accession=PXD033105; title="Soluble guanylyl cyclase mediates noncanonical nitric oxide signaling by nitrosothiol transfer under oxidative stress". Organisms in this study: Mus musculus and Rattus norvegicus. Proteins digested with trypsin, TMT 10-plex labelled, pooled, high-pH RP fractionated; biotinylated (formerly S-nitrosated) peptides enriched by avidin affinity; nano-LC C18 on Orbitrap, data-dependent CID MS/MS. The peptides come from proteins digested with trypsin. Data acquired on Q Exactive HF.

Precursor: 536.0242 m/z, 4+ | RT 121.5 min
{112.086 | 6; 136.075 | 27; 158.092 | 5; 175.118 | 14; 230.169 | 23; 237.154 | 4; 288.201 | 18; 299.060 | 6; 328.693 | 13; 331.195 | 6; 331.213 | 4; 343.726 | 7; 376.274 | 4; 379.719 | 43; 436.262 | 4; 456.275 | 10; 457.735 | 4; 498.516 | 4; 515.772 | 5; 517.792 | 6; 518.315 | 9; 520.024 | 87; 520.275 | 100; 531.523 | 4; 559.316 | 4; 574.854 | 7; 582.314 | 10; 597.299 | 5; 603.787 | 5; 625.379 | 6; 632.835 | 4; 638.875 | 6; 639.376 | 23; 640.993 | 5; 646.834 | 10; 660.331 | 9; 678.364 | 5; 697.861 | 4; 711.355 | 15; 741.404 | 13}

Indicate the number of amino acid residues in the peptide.
Length: 15 residues.

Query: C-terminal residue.
Arginine, written R.

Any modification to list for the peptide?
Yes, list a TMT 6/10/11-plex tag on the N-terminus and oxidation on M11.

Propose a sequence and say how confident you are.
[+229.1629]-SRLGDLYEEEM[+15.9949]RELR 99%

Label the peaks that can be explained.
112.086: imm R-NH3 | 136.075: imm Y | 158.092: y1-NH3 | 175.118: y1 | 230.169: whole tag | 237.154: b2++ | 288.201: y2 | 379.719: b5++ | 436.262: b6++ | 456.275: b2-NH3 | 517.792: b7++ | 520.024: precursor-CH4SO++++ | 520.275: precursor-CH4SO++++ M+1 | 531.523: precursor-H2O++++ | 582.314: b8++ | 646.834: b9++ | 711.355: b10++ | 741.404: b5-NH3

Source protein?
Vimentin (Vim, P20152, Mus musculus), residues 144 to 158; it is shared, with other genes numbering 1.

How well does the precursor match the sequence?
theoretical_mz=536.0269; error=-5.1 ppm.

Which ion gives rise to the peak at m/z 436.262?
Peak m/z 436.262 -> b6++: the first 6 residues (SRLGDL), charge 2+.